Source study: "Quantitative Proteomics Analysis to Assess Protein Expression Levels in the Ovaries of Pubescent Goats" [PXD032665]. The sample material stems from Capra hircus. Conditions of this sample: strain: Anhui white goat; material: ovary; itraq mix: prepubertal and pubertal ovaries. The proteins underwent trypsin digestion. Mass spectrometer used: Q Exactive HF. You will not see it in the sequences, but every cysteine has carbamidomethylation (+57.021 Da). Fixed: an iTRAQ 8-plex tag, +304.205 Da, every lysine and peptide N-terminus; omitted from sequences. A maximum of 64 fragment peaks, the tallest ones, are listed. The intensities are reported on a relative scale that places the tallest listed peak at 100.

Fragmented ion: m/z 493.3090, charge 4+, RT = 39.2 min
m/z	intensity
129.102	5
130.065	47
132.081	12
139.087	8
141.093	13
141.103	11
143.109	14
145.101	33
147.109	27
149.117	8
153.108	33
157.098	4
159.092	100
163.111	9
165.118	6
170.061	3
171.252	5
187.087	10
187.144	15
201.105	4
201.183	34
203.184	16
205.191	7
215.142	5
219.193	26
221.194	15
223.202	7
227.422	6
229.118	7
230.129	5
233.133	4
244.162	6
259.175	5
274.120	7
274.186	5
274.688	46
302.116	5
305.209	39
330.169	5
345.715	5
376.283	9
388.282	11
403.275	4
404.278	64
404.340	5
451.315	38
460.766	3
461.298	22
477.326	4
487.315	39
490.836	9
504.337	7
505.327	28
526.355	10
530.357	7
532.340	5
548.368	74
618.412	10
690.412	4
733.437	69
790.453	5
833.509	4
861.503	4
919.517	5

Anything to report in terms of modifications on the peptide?
None.

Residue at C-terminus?
Lysine, K.

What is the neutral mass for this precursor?
Computed: 1969.207 Da. Method: (m/z − 1.00728) × 4.

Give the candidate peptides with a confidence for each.
VTLDWAKPK
P(correct): 0.99

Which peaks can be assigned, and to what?
159.092 (imm W), 229.118 (LD internal), 274.688 (y_2++), 305.209 (intact tag), 376.283 (a_1), 404.278 (b_1), 451.315 (y_1), 477.326 (a_2), 487.315 (b_2-H2O), 490.836 (y_3++), 505.327 (b_2), 526.355 (y_4++), 530.357 (y_2-H2O), 548.368 (y_2), 618.412 (b_3), 733.437 (b_4), 919.517 (b_5)

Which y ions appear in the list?
y1, y2, y3 and y4.

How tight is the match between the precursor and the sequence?
m/z calculated: 493.3105. Resulting error: -3.0 ppm.